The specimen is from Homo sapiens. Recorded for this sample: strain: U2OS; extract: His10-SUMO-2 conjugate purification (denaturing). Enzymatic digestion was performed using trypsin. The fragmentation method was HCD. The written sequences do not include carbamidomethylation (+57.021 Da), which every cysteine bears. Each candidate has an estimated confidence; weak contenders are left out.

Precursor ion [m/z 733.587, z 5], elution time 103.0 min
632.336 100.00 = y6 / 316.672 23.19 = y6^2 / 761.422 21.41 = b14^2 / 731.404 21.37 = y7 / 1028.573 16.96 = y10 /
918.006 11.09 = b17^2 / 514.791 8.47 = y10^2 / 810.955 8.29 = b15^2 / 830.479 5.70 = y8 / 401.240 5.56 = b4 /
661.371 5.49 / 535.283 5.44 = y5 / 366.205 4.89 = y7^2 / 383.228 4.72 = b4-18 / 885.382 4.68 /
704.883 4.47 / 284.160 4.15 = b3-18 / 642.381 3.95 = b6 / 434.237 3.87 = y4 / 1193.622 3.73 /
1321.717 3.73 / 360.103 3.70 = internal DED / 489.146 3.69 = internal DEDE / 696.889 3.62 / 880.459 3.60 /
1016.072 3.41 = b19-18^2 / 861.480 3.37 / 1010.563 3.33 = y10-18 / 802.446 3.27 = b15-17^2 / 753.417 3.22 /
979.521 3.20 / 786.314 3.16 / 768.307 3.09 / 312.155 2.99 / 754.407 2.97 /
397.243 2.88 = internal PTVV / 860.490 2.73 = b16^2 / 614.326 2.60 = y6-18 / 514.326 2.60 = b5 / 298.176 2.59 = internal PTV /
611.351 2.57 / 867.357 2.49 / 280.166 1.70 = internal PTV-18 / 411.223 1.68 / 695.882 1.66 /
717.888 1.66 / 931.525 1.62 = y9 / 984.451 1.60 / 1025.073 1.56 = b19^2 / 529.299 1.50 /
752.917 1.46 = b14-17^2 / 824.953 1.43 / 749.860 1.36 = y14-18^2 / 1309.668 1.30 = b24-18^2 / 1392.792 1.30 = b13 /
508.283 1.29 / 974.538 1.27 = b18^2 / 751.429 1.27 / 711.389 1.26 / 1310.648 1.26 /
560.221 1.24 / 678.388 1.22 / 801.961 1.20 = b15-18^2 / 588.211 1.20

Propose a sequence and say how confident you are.
#1 ISTVIQPLRQNAAEVVDLTVDEDEPTVVPTTSAR (confidence 99%)

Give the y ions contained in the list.
y4, y5, y6, y7, y8, y9 and y10.

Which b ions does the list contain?
b4, b5, b6, b13, b14, b15, b16, b17, b18 and b19.

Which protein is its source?
E3 ubiquitin-protein ligase Arkadia (RNF111, Q6ZNA4), residues 368 to 401.

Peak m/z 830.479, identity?
What appears at m/z 830.479 is y8, namely the last 8 residues (VVPTTSAR), charge 1+.